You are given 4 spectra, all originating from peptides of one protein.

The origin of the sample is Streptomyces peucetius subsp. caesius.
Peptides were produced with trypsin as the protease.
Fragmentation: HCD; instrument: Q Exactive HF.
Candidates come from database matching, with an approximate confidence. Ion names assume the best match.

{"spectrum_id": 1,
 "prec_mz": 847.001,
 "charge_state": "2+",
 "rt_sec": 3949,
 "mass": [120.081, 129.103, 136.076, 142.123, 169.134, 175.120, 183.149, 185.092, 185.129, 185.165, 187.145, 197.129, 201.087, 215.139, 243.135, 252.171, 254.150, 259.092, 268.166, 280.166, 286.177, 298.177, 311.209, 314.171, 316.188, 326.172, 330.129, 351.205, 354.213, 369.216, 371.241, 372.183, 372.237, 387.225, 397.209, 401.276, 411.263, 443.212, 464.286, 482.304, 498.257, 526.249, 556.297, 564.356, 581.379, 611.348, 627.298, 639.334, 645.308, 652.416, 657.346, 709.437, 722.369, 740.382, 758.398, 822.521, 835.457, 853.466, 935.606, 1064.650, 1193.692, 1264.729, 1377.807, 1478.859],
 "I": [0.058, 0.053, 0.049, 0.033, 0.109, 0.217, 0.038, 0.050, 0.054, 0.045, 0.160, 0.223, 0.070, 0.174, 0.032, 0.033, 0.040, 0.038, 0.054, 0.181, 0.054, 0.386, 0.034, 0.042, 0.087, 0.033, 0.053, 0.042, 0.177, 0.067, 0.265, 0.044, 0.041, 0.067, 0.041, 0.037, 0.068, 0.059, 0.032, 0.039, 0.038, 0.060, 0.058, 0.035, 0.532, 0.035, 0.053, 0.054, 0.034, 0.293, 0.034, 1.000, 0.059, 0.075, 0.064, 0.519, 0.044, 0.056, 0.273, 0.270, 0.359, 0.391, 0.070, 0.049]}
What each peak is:
y1 +R	175.120
y3 +PV	371.241
y5 +PL	581.379
y6 +A	652.416
y7 +G	709.437
y8 +L	822.521
y9 +L	935.606
y10 +E	1064.650
y11 +E	1193.692
y12 +A	1264.729
y13 +L	1377.807
y14 +T	1478.859
b2 +LT	215.139
b3 +T	316.188
b7	758.398
y3-NH3	354.213
y5-NH3	564.356
b2-H2O	197.129
b3-H2O	298.177
b4-H2O	411.263
b5-H2O	482.304
b6-H2O	611.348
b7-H2O	740.382
b8-H2O	853.466
a2	187.145
int LA	185.129
int AE	201.087
int EL	243.135
int EE	259.092
int TLA-H2O	268.166
int TLA	286.177
int LAE	314.171
int AEE	330.129
int TTLA	387.225
int LAEE	443.212
Candidates, best first:
1. LTTLAEELLGAPLPVR	secure, 99%

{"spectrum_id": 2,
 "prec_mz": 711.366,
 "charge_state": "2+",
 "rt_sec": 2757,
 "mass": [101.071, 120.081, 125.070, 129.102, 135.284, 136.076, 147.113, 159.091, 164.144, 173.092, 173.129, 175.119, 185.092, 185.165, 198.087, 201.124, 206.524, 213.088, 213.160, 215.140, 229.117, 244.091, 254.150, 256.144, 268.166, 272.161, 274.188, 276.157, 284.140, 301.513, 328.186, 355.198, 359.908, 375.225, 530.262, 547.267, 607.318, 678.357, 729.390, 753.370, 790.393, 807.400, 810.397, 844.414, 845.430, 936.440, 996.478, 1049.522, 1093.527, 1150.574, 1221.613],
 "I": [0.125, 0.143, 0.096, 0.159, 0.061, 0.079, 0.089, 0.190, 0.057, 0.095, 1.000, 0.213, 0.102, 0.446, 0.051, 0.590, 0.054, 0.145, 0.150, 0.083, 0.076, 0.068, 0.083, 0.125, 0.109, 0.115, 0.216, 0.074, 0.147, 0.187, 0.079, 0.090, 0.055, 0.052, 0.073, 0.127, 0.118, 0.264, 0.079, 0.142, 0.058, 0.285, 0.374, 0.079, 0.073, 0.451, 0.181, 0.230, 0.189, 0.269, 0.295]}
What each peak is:
y1 +R	175.119
y2 +V	274.188
y5 +GFE	607.318
y6 +A	678.357
y7 +E	807.400
y8 +E	936.440
y9 +L	1049.522
y10 +T	1150.574
y11 +A	1221.613
b2 +TV	201.124
b3 +A	272.161
b3-H2O	254.150
b4-H2O	355.198
a2	173.129
int AT	173.092
int TL	215.140
int EV	229.117
imm F	120.081
Candidates, best first:
1. TVATLEEAGFEVR	secure, 99%

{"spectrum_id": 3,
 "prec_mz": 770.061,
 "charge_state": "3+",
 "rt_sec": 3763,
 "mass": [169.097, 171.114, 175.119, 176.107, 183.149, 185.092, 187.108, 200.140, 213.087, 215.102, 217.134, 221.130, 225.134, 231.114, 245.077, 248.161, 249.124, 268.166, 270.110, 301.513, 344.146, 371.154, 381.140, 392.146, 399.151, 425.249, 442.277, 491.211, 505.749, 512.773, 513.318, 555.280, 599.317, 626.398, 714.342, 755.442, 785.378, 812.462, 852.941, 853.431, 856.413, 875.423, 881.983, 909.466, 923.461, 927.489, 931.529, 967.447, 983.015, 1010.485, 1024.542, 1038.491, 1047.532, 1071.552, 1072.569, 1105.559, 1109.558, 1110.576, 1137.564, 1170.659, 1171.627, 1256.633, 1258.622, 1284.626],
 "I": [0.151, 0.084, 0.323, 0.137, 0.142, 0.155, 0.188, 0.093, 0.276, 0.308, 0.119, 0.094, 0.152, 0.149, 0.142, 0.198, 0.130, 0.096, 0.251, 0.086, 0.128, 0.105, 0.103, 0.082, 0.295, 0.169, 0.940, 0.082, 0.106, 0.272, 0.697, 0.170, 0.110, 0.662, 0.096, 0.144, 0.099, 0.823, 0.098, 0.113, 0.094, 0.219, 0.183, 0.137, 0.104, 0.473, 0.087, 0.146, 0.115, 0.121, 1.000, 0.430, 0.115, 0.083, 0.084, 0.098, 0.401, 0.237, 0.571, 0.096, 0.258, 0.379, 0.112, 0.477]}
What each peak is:
y1 +R	175.119
y4 +PLG	442.277
y5 +A	513.318
y6 +L	626.398
y7 +E	755.442
y8 +G	812.462
y9 +D	927.489
y10 +P	1024.542
y10^2	512.773
y11 +F	1171.627
y15^2	852.941
y16^2 +I	909.466
y17^2 +F	983.015
y18^2 +E	1047.532
b2 +VD	215.102
b3 +E	344.146
b4 +F	491.211
b7 +IDR	875.423
b8 +Y	1038.491
b9 +V	1137.564
b10 +F	1284.626
y4-NH3	425.249
a2	187.108
a9	1109.558
a10	1256.633
int AP	169.097
int LG	171.114
int PD-CO	185.092
int PD	213.087
int DE	245.077
int PLG	268.166
int PDG	270.110
int DEF	392.146
int PDGE	399.151
Candidates, best first:
1. VDEFIDRYVFPDGELAPLGR	secure, 99%

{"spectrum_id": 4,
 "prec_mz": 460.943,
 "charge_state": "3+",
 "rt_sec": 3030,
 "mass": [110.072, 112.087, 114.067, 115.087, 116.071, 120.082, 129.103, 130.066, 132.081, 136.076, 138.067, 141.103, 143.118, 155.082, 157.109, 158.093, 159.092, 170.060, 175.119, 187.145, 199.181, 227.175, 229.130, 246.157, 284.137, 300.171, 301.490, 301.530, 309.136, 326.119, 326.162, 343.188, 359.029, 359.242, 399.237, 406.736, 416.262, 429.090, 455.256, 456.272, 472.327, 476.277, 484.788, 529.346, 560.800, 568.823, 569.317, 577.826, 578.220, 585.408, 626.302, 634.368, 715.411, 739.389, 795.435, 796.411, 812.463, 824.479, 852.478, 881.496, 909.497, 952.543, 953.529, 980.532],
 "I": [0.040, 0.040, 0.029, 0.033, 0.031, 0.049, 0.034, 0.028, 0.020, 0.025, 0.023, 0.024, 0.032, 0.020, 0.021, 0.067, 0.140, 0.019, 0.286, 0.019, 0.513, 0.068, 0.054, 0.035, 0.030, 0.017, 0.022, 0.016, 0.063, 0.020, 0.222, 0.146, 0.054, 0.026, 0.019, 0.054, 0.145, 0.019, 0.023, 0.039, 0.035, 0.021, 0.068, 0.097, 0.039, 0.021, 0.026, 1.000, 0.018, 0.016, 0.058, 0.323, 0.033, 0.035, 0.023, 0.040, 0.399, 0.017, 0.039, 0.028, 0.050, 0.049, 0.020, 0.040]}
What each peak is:
y1 +R	175.119
y2 +A	246.157
y3 +L	359.242
y4 +G	416.262
y5 +L	529.346
y7 +GE	715.411
y8 +P	812.463
y8^2	406.736
y9^2 +R	484.788
y10^2 +W	577.826
y11^2 +L	634.368
b2 +LL	227.175
b7	852.478
y1-H2O	157.109
y1-NH3	158.093
y2-NH3	229.130
y4-NH3	399.237
y8-NH3	795.435
y9-NH3^2	476.277
y10-H2O^2	568.823
y10-NH3^2	569.317
a2	199.181
a7	824.479
int PG	155.082
int LW	300.171
int WR	343.188
int LWR	456.272
imm R-NH3	112.087
imm W	159.092
Candidates, best first:
1. LLWRPGELGLAR	secure, 99%

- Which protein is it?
  Cyclopropane-fatty-acyl-phospholipid synthase family protein (OGH68_14205, A0ABY6I692).

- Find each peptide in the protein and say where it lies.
  LTTLAEELLGAPLPVR (8-23), LLWRPGELGLAR (51-62), VDEFIDRYVFPDGELAPLGR (316-335), TVATLEEAGFEVR (336-348).

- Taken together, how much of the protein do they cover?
  61 out of 429 residues (14%).